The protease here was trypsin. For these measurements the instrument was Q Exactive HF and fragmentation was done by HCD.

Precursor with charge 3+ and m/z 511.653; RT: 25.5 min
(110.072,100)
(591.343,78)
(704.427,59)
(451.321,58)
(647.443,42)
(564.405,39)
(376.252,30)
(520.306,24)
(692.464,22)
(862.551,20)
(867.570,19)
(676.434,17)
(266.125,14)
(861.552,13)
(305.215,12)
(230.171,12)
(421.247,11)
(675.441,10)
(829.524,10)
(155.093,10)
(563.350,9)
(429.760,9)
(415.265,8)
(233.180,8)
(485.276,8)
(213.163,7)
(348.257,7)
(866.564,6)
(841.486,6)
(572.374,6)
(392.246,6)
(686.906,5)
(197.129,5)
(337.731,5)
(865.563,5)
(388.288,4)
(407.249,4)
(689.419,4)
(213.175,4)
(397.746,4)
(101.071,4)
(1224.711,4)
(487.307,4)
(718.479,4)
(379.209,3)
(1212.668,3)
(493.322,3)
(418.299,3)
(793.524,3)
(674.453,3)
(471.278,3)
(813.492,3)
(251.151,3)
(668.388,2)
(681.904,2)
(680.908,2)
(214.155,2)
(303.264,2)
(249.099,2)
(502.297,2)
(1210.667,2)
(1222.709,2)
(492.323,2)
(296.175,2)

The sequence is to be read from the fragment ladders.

The uncharged mass of the precursor at m/z 511.653 (3+) is 1531.937 Da.

y series | from C-terminus | start H2O + H+ (19.018):
y1 451.321: +432.303 = K(+304.21)
y2 564.405: +113.084 = L/I
y3 692.464: +128.059 = Q
y4 829.524: +137.060 = H
What is left from the last y ion to MH+: 703.42 = a stretch that the mass alone does not identify

Starting from a proton (1.007), the b series reads from the N-terminus:
b1 392.246: +391.239 = S with the terminal +304.21
b2 520.306: +128.060 = Q
b3 591.343: +71.037 = A
b4 704.427: +113.084 = L/I
b5 841.486: +137.059 = H
Whole peptide (MH+, less water) minus the last b ion: 673.45 = a stretch that the mass alone does not identify

Answer: the peptide is [TMTpro]-SQAIHQLK[TMTpro], with calculated mass 1531.933 Da. The mass differences alone cannot distinguish L from I.

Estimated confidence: 99%
Assigned peaks: imm(Q) at 101.071 | imm(H) at 110.072 | IH internal at 251.151 | HQ internal at 266.125 | tag ion at 305.215 | IHQ internal at 379.209 | b1 at 392.246 | y4++ at 415.265 | b5++ at 421.247 | y1 at 451.321 | b6++ at 485.276 | b2-H2O at 502.297 | b2 at 520.306 | a3 at 563.350 | y2 at 564.405 | b3 at 591.343 | y3-H2O at 674.453 | y3-NH3 at 675.441 | a4 at 676.434 | y3 at 692.464 | b4 at 704.427 | a5 at 813.492 | y4 at 829.524 | b5 at 841.486